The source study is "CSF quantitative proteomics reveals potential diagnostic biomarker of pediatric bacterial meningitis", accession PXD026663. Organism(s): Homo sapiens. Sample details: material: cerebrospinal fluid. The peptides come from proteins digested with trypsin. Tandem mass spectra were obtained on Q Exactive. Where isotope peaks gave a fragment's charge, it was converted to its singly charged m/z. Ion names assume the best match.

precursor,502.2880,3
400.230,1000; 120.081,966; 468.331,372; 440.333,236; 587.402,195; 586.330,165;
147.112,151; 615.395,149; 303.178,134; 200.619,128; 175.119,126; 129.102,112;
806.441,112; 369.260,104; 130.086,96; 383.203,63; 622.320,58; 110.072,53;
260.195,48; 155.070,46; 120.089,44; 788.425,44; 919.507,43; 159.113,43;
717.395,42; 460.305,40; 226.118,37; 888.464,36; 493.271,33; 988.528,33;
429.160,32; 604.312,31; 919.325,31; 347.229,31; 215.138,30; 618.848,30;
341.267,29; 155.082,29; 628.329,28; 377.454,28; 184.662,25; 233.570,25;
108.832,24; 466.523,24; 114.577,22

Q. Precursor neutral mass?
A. 1503.842 Da, calculated as (m/z − 1.00728) × 3.

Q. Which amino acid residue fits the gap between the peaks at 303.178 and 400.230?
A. Delta = 97.052; match: proline (P) (residue mass 97.053).

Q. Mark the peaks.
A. y1 175.119; y3 303.178; y4 400.230; y4++ 200.619; y6 586.330; b5 622.320; b7 806.441; y4-NH3 383.203; b5-H2O 604.312; b6-H2O 717.395; b7-H2O 788.425; a2 215.138; int. PG 155.082; int. PGA 226.118; immonium H 110.072

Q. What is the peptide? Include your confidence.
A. ELLHELALSVPGAR
Confidence in the match: 99%